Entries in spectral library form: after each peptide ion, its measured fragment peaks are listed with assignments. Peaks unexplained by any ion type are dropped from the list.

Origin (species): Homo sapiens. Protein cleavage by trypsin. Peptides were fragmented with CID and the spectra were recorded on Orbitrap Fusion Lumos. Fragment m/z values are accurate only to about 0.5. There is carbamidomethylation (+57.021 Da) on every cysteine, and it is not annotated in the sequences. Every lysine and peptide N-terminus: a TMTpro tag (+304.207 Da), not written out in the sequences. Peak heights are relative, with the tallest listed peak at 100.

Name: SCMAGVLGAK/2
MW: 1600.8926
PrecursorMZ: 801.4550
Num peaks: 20
392.14 8 b1
451.24 60 y1
522.17 30 y2
552.25 9 b2
579.22 81 y3
683.25 34 b3
692.39 95 y4
693.56 9 y4 iso1
754.28 63 b4
792.13 52 precursor-H2O++
811.18 20 b5
848.48 41 y6
910.27 100 b6
911.36 12 b6 iso1
919.54 38 y7
1023.35 86 b7
1080.40 20 b8
1123.48 7 a9
1151.56 42 b9
1210.55 17 y9
Match confidence: 99%

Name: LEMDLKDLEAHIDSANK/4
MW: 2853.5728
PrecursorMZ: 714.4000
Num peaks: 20
451.21 21 y1
548.26 9 y2-NH3
565.32 26 y2
571.27 6 y8-H2O++
580.50 23 y8++
635.41 100 b11+++
670.04 18 b6++
673.03 75 b12+++
701.25 17 y10++
723.29 16 y4
727.41 37 b7++
793.24 13 b4
794.32 7 b4 iso1
802.12 32 b16+++
838.35 48 y5
839.48 19 y5 iso1
848.64 64 b9++
884.20 70 b10++
951.47 16 y6
952.60 22 b11++
Match confidence: 99%

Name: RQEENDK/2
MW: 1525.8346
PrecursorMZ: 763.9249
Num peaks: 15
451.25 60 y1
452.25 3 y1 iso1
461.29 7 b1
538.78 12 b6++
566.15 4 y2
680.26 11 y3
718.36 13 b3
755.20 50 precursor-H2O++
791.27 2 y4-H2O
809.31 6 y4
847.38 11 b4
961.40 3 b5
1059.47 3 b6-NH3
1066.47 4 y6
1076.59 100 b6
Match confidence: 99%

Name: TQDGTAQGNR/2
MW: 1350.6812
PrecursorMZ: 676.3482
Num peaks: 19
272.13 6 y2-NH3
346.14 3 y3
406.23 9 b1
474.21 3 y4
534.20 4 b2
545.20 3 y5
649.24 89 b3
650.07 5 b3 iso1
667.50 67 precursor-H2O++
685.22 6 y7-H2O
703.33 100 y7
706.30 3 b4
807.30 7 b5
818.30 6 y8
878.26 9 b6
946.26 10 y9
1006.37 9 b7
1063.46 4 b8
1177.67 19 b9
Match confidence: 99%

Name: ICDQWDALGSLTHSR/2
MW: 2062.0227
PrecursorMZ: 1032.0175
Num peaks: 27
390.13 12 a1
418.25 18 b1
500.10 6 y4
578.16 5 b2
693.30 66 b3
757.20 22 y7
758.15 5 y7 iso1
870.42 10 y8
941.39 100 y9
942.46 14 y9 iso1
944.91 7 b14++
1007.50 7 b5
1023.04 23 precursor-H2O++
1056.41 12 y10
1122.52 85 b6
1193.53 14 b7
1242.55 12 y11
1306.57 16 b8
1352.60 15 y12-H2O
1370.63 85 y12
1371.63 17 y12 iso1
1450.56 5 b10
1485.59 12 y13
1545.76 5 b11-H2O
1645.57 32 y14
1646.56 15 y14 iso1
1664.78 8 b12
Match confidence: 99%